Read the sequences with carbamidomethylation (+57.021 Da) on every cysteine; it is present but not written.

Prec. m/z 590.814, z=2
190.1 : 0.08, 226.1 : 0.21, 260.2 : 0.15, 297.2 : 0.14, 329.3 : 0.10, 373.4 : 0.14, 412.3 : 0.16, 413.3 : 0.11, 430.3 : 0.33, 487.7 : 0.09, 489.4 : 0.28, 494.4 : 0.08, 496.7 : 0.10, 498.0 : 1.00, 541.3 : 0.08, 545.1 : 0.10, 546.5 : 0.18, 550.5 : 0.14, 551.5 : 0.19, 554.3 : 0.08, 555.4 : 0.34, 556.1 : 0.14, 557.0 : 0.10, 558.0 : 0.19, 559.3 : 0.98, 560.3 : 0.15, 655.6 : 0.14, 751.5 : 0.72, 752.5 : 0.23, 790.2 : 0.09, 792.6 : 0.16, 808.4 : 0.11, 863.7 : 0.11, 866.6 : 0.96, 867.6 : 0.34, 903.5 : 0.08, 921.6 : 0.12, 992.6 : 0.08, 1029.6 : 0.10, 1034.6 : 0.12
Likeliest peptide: ADKDYSQILK, high
Chemical formula: C52H85N13O18; Theoretical neutral mass: 1179.6136 Da; Backbone bonds with an ion: 7 of 9; Source protein: 26S proteasome regulatory subunit RPN5 (RPN5, Q12250); Position in protein: 9-18; Order taken from the database: Y5-Q7
Fragment annotation: 260.2: y2; 297.2: b3-H2O; 373.4: y3; 412.3: b4-H2O; 430.3: b4; 498.0: y8++; 546.5: y9-H2O++; 555.4: y9++; 751.5: y6; 752.5: y6 13C; 808.4: b7; 866.6: y7; 867.6: y7 13C; 903.5: b8-H2O; 921.6: b8; 1034.6: b9

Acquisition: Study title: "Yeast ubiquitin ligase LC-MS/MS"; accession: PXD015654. Taxon: Saccharomyces cerevisiae. The study screens for substrates of the yeast ubiquitin ligase Hrt3 (F-box subunit of the SCF complex) by combining SILAC quantitative proteomics with Hrt3 overexpression and knockout. Light- and heavy-labelled cultures are mixed, and ubiquitin conjugates or total lysates are separated by SDS-PAGE into gel slices for LC-MS/MS. SILAC light/heavy Lys/Arg cultures mixed 1:1, glass-bead lysis under denaturing conditions, Ni-NTA enrichment of ubiquitin conjugates, 10% SDS-PAGE gel slices, in-gel trypsin digestion; LC-MS/MS on LTQ Orbitrap Velos. The sample: material: cells; medium: synthetic complete medium (SILAC light/heavy); time: early logarithmic phase. The sample was digested using trypsin. MS instrument: LTQ Orbitrap Velos | fragmentation: CID. The fragment scans are low resolution (about ±0.5 m/z).